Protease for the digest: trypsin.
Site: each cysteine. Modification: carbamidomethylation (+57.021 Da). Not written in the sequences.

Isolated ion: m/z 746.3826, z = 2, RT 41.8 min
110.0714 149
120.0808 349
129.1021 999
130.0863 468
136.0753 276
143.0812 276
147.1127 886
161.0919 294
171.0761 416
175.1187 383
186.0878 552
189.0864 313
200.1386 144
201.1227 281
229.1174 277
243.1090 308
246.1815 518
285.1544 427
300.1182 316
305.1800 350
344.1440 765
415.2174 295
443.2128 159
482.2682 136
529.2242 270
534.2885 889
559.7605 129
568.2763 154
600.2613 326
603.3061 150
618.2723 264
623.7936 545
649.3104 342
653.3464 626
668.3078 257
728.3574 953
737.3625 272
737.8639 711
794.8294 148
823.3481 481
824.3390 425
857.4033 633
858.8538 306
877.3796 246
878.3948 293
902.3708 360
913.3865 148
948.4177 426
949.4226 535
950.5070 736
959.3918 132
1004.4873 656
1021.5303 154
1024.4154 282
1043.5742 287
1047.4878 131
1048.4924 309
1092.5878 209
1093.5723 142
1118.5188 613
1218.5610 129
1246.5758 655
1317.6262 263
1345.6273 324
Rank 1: ADNERGTIFNQVK (99%)
Modified residues: none; Formula: C63H102N20O22; Theoretical neutral mass: 1490.7478 Da; Precursor mass error: +1.9 ppm; Explained intensity: 35%; Bond coverage: 6 of 12; Measured neutral mass: 1490.751 Da; Order not shown by the fragments: A1-D2, N3-I8
Identified fragments: 129.1021 y1-H2O; 147.1127 y1; 737.8639 precursor-NH3²⁺; 1004.4873 b9; 1246.5758 b11; 857.4033 b8; 653.3464 y11²⁺; 1118.5188 b10; 623.7936 b11²⁺; 246.1815 y2; 130.0863 y1-NH3; 120.0808 imm(F); 1345.6273 b12; 737.3625 precursor-H2O²⁺; 559.7605 b10²⁺